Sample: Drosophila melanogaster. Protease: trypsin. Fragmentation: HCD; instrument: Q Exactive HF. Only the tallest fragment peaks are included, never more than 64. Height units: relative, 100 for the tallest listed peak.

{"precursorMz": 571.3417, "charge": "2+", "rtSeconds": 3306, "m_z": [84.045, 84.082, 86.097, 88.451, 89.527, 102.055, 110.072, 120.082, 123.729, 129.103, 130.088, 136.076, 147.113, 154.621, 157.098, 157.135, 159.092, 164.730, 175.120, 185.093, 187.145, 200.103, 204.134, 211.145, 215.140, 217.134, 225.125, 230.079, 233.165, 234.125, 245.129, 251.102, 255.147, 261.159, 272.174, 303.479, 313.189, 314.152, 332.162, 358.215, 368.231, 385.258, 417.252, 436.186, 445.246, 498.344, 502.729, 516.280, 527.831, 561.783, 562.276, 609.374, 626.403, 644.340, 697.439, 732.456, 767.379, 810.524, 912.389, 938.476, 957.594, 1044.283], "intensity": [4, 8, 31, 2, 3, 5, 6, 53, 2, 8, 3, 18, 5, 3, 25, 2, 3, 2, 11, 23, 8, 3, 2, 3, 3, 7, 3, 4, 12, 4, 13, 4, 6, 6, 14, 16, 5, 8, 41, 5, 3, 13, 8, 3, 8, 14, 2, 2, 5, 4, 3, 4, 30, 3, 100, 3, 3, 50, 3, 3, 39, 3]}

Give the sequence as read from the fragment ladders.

Converting the precursor at m/z 571.3417 (2+) to neutral mass gives 1140.669 Da.

y ladder, read from the C-terminal end, beginning with water plus a proton (19.018):
y1 175.120: +156.102 = R
y2 272.174: +97.054 = P
y3 385.258: +113.084 = L/I
y4 498.344: +113.086 = L/I
y5 626.403: +128.059 = Q
y6 697.439: +71.036 = A
y7 810.524: +113.085 = L/I
y8 957.594: +147.070 = F
Remaining mass between the last y ion and MH+: 184.08 = perhaps P + S (order unknown)

Reading from the N-terminal end, the b series starts at a proton (1.007):
b2 185.093: +184.086 = perhaps P + S (order unknown)
b3 332.162: +147.069 = F
b4 445.246: +113.084 = L/I
b5 516.280: +71.034 = A
b6 644.340: +128.060 = Q

The steps fix (184.086 Da)FLAQLLPR, where a mass stands for residues that they leave open. Any L could be I.

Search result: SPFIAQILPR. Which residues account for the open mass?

- SP: calculated 184.085, observed 184.086
Total: 1140.666 Da calculated, 1140.669 Da from the precursor.

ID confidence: 99%
What each peak is: y(1) = 175.120, y(2) = 272.174, y(3) = 385.258, y(4) = 498.344, y(5) = 626.403, y(6) = 697.439, y(7) = 810.524, y(8) = 957.594, y(9)^2+ = 527.831, b(2) = 185.093, b(3) = 332.162, b(4) = 445.246, b(5) = 516.280, b(6) = 644.340, y(2)-NH3 = 255.147, y(3)-NH3 = 368.231, y(5)-NH3 = 609.374, b(3)-H2O = 314.152, a(2) = 157.098, a(4) = 417.252, AQ internal = 200.103, LP internal = 211.145, PF-CO internal = 217.134, FI-CO internal = 233.165, PF internal = 245.129, FI internal = 261.159, IAQ internal = 313.189, PFI internal = 358.215, imm(Q-NH3) = 84.045, imm(L/I) = 86.097, imm(F) = 120.082